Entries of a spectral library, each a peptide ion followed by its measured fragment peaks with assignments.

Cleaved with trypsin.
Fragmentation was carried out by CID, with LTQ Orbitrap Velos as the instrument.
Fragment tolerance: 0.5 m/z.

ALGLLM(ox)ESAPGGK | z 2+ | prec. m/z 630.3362
> mass_to_charge = 327.22 | height = 12 | assignment = a(4)
> mass_to_charge = 355.23 | height = 13 | assignment = b(4)
> mass_to_charge = 358.21 | height = 54 | assignment = y(4)
> mass_to_charge = 429.27 | height = 13 | assignment = y(5)
> mass_to_charge = 440.37 | height = 9 | assignment = a(5)
> mass_to_charge = 453.32 | height = 12 | assignment = y(9)(2+)
> mass_to_charge = 468.27 | height = 10 | assignment = b(5)
> mass_to_charge = 516.39 | height = 16 | assignment = y(6)
> mass_to_charge = 535.72 | height = 21
> mass_to_charge = 538.29 | height = 37 | assignment = y(11)(2+)
> mass_to_charge = 560.37 | height = 13
> mass_to_charge = 567.42 | height = 27
> mass_to_charge = 574.25 | height = 11
> mass_to_charge = 595.14 | height = 10 | assignment = y(12)(2+)
> mass_to_charge = 598.56 | height = 20
> mass_to_charge = 599.58 | height = 10
> mass_to_charge = 602.29 | height = 10
> mass_to_charge = 608.27 | height = 10
> mass_to_charge = 611.52 | height = 11
> mass_to_charge = 612.55 | height = 74
> mass_to_charge = 613.39 | height = 23
> mass_to_charge = 615.48 | height = 17 | assignment = b(6)
> mass_to_charge = 621.44 | height = 100 | assignment = p-H2O(2+)
> mass_to_charge = 645.24 | height = 22 | assignment = y(7)
> mass_to_charge = 661.38 | height = 15
> mass_to_charge = 702.45 | height = 10
> mass_to_charge = 738.42 | height = 14
> mass_to_charge = 774.38 | height = 17 | assignment = y(8)-H2O
> mass_to_charge = 792.40 | height = 37 | assignment = y(8)
> mass_to_charge = 793.37 | height = 14 | assignment = y(8) iso1
> mass_to_charge = 831.50 | height = 20 | assignment = b(8)
> mass_to_charge = 873.50 | height = 22
> mass_to_charge = 874.54 | height = 11
> mass_to_charge = 884.36 | height = 16
> mass_to_charge = 901.79 | height = 10
> mass_to_charge = 902.53 | height = 20 | assignment = b(9)
> mass_to_charge = 905.46 | height = 37 | assignment = y(9)
> mass_to_charge = 906.47 | height = 15 | assignment = y(9) iso1
> mass_to_charge = 1075.53 | height = 16 | assignment = y(11)
> mass_to_charge = 1088.58 | height = 16
Posterior probability: 99%

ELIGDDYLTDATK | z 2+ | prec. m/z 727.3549
> mass_to_charge = 310.13 | height = 6
> mass_to_charge = 338.22 | height = 9 | assignment = b(3)-H2O
> mass_to_charge = 401.24 | height = 7
> mass_to_charge = 434.11 | height = 12 | assignment = y(4)
> mass_to_charge = 535.22 | height = 29 | assignment = y(5)
> mass_to_charge = 597.53 | height = 12 | assignment = y(11)-H2O(2+)
> mass_to_charge = 606.44 | height = 100 | assignment = y(11)(2+)
> mass_to_charge = 625.33 | height = 16 | assignment = b(6)-H2O
> mass_to_charge = 648.40 | height = 28 | assignment = y(6)
> mass_to_charge = 649.38 | height = 7 | assignment = y(6) iso1
> mass_to_charge = 665.97 | height = 7
> mass_to_charge = 670.51 | height = 6
> mass_to_charge = 695.18 | height = 6
> mass_to_charge = 699.57 | height = 10
> mass_to_charge = 700.75 | height = 12
> mass_to_charge = 705.09 | height = 22
> mass_to_charge = 705.87 | height = 10
> mass_to_charge = 706.74 | height = 9
> mass_to_charge = 708.63 | height = 16
> mass_to_charge = 709.47 | height = 43
> mass_to_charge = 710.43 | height = 17
> mass_to_charge = 711.50 | height = 10
> mass_to_charge = 715.46 | height = 11
> mass_to_charge = 718.10 | height = 20
> mass_to_charge = 718.90 | height = 8
> mass_to_charge = 788.14 | height = 15
> mass_to_charge = 806.26 | height = 6 | assignment = b(7)
> mass_to_charge = 811.39 | height = 18 | assignment = y(7)
> mass_to_charge = 812.49 | height = 7 | assignment = y(7) iso1
> mass_to_charge = 815.52 | height = 7
> mass_to_charge = 831.79 | height = 10
> mass_to_charge = 901.52 | height = 10 | assignment = b(8)-H2O
> mass_to_charge = 926.46 | height = 31 | assignment = y(8)
> mass_to_charge = 927.54 | height = 8 | assignment = y(8) iso1
> mass_to_charge = 960.99 | height = 7
> mass_to_charge = 1041.52 | height = 16 | assignment = y(9)
> mass_to_charge = 1098.51 | height = 72 | assignment = y(10)
> mass_to_charge = 1099.47 | height = 29 | assignment = y(10) iso1
> mass_to_charge = 1211.57 | height = 23 | assignment = y(11)
> mass_to_charge = 1212.54 | height = 14 | assignment = y(11) iso1
Posterior probability: 99%

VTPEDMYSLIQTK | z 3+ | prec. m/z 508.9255
> mass_to_charge = 201.03 | height = 7 | assignment = b(2)
> mass_to_charge = 272.08 | height = 10 | assignment = b(5)(2+)
> mass_to_charge = 301.71 | height = 4 | assignment = y(5)(2+)
> mass_to_charge = 352.52 | height = 3
> mass_to_charge = 362.14 | height = 7
> mass_to_charge = 376.17 | height = 4 | assignment = y(3)
> mass_to_charge = 385.18 | height = 6
> mass_to_charge = 412.77 | height = 5
> mass_to_charge = 418.84 | height = 6
> mass_to_charge = 426.80 | height = 4 | assignment = y(7)(2+)
> mass_to_charge = 442.22 | height = 16
> mass_to_charge = 453.08 | height = 4
> mass_to_charge = 462.26 | height = 23 | assignment = b(8)(2+)
> mass_to_charge = 463.27 | height = 3
> mass_to_charge = 487.78 | height = 4
> mass_to_charge = 489.23 | height = 23 | assignment = y(4)
> mass_to_charge = 490.92 | height = 20
> mass_to_charge = 491.97 | height = 7
> mass_to_charge = 493.01 | height = 3
> mass_to_charge = 497.01 | height = 5
> mass_to_charge = 498.22 | height = 8
> mass_to_charge = 499.94 | height = 18
> mass_to_charge = 500.75 | height = 6
> mass_to_charge = 602.33 | height = 31 | assignment = y(5)
> mass_to_charge = 603.39 | height = 12 | assignment = y(5) iso1
> mass_to_charge = 616.21 | height = 3
> mass_to_charge = 653.93 | height = 12 | assignment = y(11)-H2O(2+)
> mass_to_charge = 655.07 | height = 3
> mass_to_charge = 662.97 | height = 100 | assignment = y(11)(2+)
> mass_to_charge = 663.73 | height = 5
> mass_to_charge = 671.45 | height = 4
> mass_to_charge = 673.37 | height = 7 | assignment = b(6)
> mass_to_charge = 689.39 | height = 8 | assignment = y(6)
> mass_to_charge = 723.17 | height = 10
> mass_to_charge = 728.30 | height = 4
> mass_to_charge = 745.32 | height = 4
> mass_to_charge = 791.42 | height = 4
> mass_to_charge = 836.42 | height = 4 | assignment = b(7)
> mass_to_charge = 852.31 | height = 8 | assignment = y(7)
> mass_to_charge = 923.35 | height = 7 | assignment = b(8)
Posterior probability: 99%